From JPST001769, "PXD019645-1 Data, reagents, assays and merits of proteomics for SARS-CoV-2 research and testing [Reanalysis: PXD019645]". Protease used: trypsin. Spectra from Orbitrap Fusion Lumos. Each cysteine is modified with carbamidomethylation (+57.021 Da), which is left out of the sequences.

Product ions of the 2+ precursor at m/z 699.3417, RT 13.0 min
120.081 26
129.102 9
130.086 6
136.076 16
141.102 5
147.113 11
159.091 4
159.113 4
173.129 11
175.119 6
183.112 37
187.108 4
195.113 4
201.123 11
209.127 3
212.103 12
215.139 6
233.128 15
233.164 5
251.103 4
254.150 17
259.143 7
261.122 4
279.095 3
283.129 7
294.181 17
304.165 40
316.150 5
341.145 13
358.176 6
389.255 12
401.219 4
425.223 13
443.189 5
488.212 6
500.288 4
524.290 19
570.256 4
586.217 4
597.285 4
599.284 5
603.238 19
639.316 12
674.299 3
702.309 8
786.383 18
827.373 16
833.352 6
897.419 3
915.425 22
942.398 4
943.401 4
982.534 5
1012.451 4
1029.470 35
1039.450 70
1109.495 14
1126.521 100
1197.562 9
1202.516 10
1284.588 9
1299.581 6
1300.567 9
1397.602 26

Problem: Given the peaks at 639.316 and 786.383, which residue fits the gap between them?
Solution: The gap equals 147.067 and corresponds to phenylalanine (F), which has a residue mass of 147.068.

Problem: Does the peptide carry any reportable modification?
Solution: Nope.

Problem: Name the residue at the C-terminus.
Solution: The residue is lysine (K).

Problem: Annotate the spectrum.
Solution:
1126.521: y9
183.112: b2-H2O
1029.470: y8
120.081: imm(F)
915.425: y7
524.290: y4
603.238: internal PNEFD
786.383: y6
254.150: b3-H2O
294.181: y2
1109.495: y9-NH3
425.223: y3
341.145: internal PNE
212.103: internal PN
639.316: y5
201.123: b2
147.113: y1
173.129: a2
129.102: y1-H2O
1197.562: y10
1284.588: y11
702.309: internal PNEFDV
488.212: internal PNEF
130.086: y1-NH3
599.284: y10++
1012.451: y8-NH3
897.419: y7-H2O

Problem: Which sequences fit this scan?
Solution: ISAPNEFDVMFK
Est. probability: 99%

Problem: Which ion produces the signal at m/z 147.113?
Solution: The peak at m/z 147.113 is assigned to y1, which represents the last residue (K), charge 1+.

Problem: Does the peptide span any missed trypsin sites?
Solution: No.